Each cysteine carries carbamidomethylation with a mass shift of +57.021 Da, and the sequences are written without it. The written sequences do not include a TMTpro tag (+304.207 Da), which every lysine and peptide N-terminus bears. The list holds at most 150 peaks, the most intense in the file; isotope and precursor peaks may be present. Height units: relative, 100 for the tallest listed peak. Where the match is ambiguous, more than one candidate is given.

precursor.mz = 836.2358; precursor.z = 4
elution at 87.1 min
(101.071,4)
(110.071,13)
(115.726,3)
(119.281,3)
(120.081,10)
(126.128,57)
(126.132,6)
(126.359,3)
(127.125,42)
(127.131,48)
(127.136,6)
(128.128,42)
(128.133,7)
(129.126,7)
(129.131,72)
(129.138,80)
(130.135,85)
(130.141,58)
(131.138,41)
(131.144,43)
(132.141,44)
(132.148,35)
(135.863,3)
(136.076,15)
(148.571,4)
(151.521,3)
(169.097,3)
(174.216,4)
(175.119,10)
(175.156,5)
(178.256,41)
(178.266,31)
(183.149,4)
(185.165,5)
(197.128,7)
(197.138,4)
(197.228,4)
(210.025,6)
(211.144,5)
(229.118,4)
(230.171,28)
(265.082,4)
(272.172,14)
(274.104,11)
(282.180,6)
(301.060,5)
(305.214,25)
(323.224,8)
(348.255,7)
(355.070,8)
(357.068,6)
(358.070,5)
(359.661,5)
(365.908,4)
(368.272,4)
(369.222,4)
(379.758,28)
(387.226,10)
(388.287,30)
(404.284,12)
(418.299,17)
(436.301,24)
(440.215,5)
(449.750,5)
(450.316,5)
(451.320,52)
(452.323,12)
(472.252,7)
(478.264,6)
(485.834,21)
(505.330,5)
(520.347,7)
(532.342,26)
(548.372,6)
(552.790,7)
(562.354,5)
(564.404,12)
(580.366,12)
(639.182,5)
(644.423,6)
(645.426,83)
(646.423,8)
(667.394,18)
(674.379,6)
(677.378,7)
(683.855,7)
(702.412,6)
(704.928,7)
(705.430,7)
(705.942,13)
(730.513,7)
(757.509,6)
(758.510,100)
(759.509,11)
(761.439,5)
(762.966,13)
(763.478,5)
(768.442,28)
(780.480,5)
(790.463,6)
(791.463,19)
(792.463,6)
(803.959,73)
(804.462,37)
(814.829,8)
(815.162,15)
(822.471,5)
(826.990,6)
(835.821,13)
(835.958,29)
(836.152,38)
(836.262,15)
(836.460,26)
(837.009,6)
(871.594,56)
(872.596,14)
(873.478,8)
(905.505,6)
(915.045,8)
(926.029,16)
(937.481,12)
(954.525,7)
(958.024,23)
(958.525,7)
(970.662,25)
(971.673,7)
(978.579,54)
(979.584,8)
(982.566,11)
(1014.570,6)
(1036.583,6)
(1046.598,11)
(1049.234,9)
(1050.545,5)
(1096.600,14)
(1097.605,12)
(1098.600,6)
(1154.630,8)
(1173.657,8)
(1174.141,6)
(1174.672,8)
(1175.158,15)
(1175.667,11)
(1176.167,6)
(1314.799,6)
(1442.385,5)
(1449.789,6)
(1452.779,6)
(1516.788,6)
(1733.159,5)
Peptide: LNIIIVSEGAIDM[Oxidation]QNKPITSEK
Posterior probability: 99%
Next best: none close
Formula: C129[13C]21H256N30[15N]6O45S | Calculated monoisotopic mass: 3340.9098 Da | Precursor error: +1.3 ppm | Matched intensity: 56% | Bonds covered: 16 of 21
Peak labels: 101.071: Imm-Q, 126.128: reporter, 126.132: reporter, 127.125: reporter, 127.131: reporter, 127.136: reporter, 128.128: reporter, 128.133: reporter, 129.126: reporter, 129.131: reporter, 129.138: reporter, 130.135: reporter, 130.141: reporter, 131.138: reporter, 131.144: reporter, 132.141: reporter, 132.148: reporter, 274.104: int. SEG, 305.214: whole tag, 418.299: b1, 451.320: y1, 452.323: y1 M+1, 532.342: b2, 562.354: y2-H2O, 580.366: y2, 645.426: b3, 646.423: b3 M+1, 667.394: y3, 705.942: y7 2+, 730.513: a4, 758.510: b4, 759.509: b4 M+1, 762.966: y8 2+, 768.442: y4, 826.990: y9 2+, 871.594: b5, 872.596: b5 M+1, 926.029: y11-CH4SO 2+, 958.024: y11 2+, 958.525: y11 2+ M+1, 970.662: b6, 971.673: b6 M+1, 978.579: y6, 979.584: y6 M+1, 982.566: y12-CH4SO 2+, 1014.570: y12 2+, 1314.799: b10

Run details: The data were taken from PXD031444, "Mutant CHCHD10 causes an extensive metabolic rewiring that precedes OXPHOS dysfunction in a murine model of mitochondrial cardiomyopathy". Species sampled: Mus musculus. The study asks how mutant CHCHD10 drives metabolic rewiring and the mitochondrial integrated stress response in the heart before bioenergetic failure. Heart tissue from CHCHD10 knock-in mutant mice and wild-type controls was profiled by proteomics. Conditions of this sample: material: heart. Digestion enzyme: trypsin. Fragmentation: HCD; instrument: Orbitrap Fusion Lumos.